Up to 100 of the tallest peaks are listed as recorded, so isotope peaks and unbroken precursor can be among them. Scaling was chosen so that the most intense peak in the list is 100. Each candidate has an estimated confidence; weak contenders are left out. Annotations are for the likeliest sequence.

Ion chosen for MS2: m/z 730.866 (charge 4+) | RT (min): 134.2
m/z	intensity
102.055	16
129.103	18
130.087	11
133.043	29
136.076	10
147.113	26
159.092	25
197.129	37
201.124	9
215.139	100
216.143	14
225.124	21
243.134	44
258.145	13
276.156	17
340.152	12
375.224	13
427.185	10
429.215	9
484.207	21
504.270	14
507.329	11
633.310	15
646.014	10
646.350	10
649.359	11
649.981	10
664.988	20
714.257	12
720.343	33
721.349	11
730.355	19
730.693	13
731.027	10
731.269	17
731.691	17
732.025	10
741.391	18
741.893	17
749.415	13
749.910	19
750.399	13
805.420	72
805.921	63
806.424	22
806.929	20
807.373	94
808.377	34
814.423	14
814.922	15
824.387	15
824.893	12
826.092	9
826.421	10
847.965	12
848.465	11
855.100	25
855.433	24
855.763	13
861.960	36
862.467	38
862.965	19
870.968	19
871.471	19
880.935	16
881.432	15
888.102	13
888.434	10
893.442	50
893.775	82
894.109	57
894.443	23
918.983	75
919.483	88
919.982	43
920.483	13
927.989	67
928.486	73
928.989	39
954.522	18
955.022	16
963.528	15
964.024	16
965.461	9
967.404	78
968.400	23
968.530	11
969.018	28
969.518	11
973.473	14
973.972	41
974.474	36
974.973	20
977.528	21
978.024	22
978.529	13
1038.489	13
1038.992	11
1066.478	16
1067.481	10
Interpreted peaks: 147.11 = y1 +K, 276.16 = y2 +E, 375.22 = y3 +V, 504.27 = y4 +E, 633.31 = y5 +E, 720.34 = y6 +S, 807.37 = y7 +S, 967.40 = y8 +C[Carbamidomethyl], 484.21 = y8++, 1066.48 = y9 +V, 826.09 = y21+++, 855.10 = y22+++ +S, 893.44 = y23+++ +D, 243.13 = b2 +EL, 750.40 = b13++, 814.42 = b14++ +Q, 870.97 = b15++ +L, 927.99 = b16++ +N, 977.53 = b17++ +V, 129.10 = y1-H2O, 130.09 = y1-NH3, 258.15 = y2-H2O, 880.94 = y15-NH3++, 225.12 = b2-H2O, 340.15 = b3-H2O, 427.19 = b4-H2O, 741.39 = b13-H2O++, 805.42 = b14-H2O++, 861.96 = b15-H2O++, 918.98 = b16-H2O++, 969.02 = b17-NH3++, 102.06 = a1, 215.14 = a2, 201.12 = internal-SL, 133.04 = imm(C(cam)), 216.14 = a2 iso1, 721.35 = y6 iso1, 741.89 = b13-H2O++ iso1, 805.92 = b14-H2O++ iso1, 806.42 = b14-H2O++ iso2, 806.93 = b14-H2O++ iso3, 808.38 = y7 iso1, 814.92 = b14++ iso1, 826.42 = y21+++ iso1, 855.43 = y22+++ iso1, 855.76 = y22+++ iso2, 862.47 = b15-H2O++ iso1, 862.97 = b15-H2O++ iso2, 871.47 = b15++ iso1, 881.43 = y15-NH3++ iso1, 893.78 = y23+++ iso1, 894.11 = y23+++ iso2, 894.44 = y23+++ iso3, 919.48 = b16-H2O++ iso1, 919.98 = b16-H2O++ iso2, 920.48 = b16-H2O++ iso3, 928.49 = b16++ iso1, 928.99 = b16++ iso2, 968.40 = y8 iso1, 969.52 = b17-NH3++ iso1, 978.02 = b17++ iso1, 978.53 = b17++ iso2, 1067.48 = y9 iso1
Ranking:
#1 ELDSLNSDRLRTVQLNVC[Carbamidomethyl]SSEEVEK (confidence 99%)
Modified residues: carbamidomethylation on C18; Molecular formula: C119H202N36O47S; Bonds covered: 15 of 24; Source protein: D-beta-hydroxybutyrate dehydrogenase, mitochondrial (BDH1, Q02338); Stretches of unproven order: E1-L2, L5-V13

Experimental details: Species: Homo sapiens. The sample: material: colorectal tissue, microdissected cells (FFPE); clinical group: adenoma. The peptides come from proteins digested with trypsin. Fragmentation by HCD.